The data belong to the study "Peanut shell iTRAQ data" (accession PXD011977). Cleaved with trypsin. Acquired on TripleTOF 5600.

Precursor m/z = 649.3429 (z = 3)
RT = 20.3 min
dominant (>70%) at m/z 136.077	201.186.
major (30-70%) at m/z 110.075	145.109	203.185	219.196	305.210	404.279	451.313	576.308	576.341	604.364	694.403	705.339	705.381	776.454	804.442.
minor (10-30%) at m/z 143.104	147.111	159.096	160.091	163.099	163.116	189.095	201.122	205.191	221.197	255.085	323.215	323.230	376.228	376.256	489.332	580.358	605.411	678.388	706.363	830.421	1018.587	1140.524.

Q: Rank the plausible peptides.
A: (+304.21)-VGDEVYGDINEK(+304.21)
Match probability: 99%

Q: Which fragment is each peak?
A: 136.077 imm. Y; 305.210 tag ion; 404.279 b1; 451.313 y1; 576.341 b3; 580.358 y2; 694.403 y3; 705.381 b4; 804.442 b5